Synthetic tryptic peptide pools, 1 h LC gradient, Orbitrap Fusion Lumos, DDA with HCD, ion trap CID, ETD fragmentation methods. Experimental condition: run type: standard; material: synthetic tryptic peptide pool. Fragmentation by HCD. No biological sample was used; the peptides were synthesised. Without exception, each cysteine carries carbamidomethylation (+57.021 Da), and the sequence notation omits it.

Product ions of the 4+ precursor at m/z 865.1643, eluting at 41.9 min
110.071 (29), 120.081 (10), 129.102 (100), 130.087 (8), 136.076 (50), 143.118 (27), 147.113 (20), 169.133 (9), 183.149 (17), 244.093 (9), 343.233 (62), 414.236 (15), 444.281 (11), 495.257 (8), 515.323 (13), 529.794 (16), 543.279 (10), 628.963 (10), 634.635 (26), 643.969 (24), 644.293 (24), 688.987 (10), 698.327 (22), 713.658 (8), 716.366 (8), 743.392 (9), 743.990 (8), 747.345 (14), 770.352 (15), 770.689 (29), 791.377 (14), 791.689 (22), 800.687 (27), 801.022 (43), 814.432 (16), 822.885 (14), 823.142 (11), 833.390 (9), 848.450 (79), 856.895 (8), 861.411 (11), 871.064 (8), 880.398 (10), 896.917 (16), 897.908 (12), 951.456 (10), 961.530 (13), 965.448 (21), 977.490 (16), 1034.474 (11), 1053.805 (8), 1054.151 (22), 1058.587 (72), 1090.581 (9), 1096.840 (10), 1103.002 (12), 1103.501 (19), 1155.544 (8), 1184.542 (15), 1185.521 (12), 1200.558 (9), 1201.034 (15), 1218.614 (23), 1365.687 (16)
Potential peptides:
1. GLKDESLAYIYHCQNHYFCPIGFEATPVK (99%)
Modifications: only the fixed ones
Molecular formula: C158H229N39O45S2
Theoretical neutral mass: 3456.6271 Da
Cleavages seen: 20 of 28
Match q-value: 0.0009
Neutral mass: 3456.628 Da
Fragment annotation:
- imm H, 110.071
- imm F, 120.081
- y1-18, 129.102
- y1-17, 130.087
- imm Y, 136.076
- a2, 143.118
- y1, 147.113
- y3, 343.233
- b4, 414.236
- y4, 444.281
- y5, 515.323
- y10^2, 529.794
- b5, 543.279
- b16^3, 643.969
- b16^3 13C, 644.293
- b17^3, 698.327
- b7, 743.392
- b18^3, 747.345
- b19^3, 800.687
- b19^3 13C, 801.022
- b8, 814.432
- y8, 848.450
- b15^2, 896.917
- y9, 961.530
- b16^2, 965.448
- b9, 977.490
- y17^2, 1034.474
- y26^3, 1053.805
- y26^3 13C, 1054.151
- y10, 1058.587
- b10, 1090.581
- y18^2, 1103.002
- y18^2 13C, 1103.501
- y19^2, 1184.542
- y11, 1218.614
- y12, 1365.687